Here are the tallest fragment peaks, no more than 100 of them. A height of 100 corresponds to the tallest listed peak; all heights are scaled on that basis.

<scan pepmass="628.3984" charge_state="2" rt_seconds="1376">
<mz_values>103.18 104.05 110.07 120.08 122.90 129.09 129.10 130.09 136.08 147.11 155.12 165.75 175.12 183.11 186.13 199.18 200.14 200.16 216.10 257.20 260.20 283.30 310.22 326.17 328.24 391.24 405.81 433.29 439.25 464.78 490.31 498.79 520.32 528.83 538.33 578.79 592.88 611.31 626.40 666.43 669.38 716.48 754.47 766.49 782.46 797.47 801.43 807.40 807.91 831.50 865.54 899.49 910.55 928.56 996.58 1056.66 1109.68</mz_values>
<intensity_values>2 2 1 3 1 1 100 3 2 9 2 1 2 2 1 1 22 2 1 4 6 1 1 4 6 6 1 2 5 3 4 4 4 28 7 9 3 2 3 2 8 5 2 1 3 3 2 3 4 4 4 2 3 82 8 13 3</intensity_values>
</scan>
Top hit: AKKPDLLVMLK [confident, 99%]
Modified residues: none; Calculated monoisotopic mass: 1254.7734 Da; Explained intensity: 83%; Backbone bonds with an ion: 9 of 10; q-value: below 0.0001; Source protein: Short-chain dehydrogenase (C3Y92_01135, A0A4P6HGP2); Position in protein: 101-111; Residues the ladder does not order: none
Fragment annotation:
147.11  y1
260.20  y2
391.24  y3
490.31  y4
716.48  y6
831.50  y7
928.56  y8
464.78  y8^2
1056.66  y9
528.83  y9^2
592.88  y10^2
200.14  b2
328.24  b3
766.49  b7
865.54  b8
433.29  b8^2
996.58  b9
1109.68  b10
129.10  y1-H2O
130.09  y1-NH3
910.55  y8-H2O
520.32  y9-NH3^2
183.11  b2-NH3
310.22  b3-H2O
257.20  int KK
326.17  int PDL
439.25  int PDLL
538.33  int PDLLV
104.05  Imm-M

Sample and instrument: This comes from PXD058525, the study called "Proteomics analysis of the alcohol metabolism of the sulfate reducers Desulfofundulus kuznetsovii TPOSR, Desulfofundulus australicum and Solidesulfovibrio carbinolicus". The sample: material: cells; genotype: wild type; treatment: electron donor: ethanol; dose: 20 mM; medium: sulfate basal medium with cobalt and vitamin B12; time: mid-exponential phase. The protein sample was treated with trypsin for digestion. The instrument was Orbitrap Exploris 480, and the fragmentation method was HCD.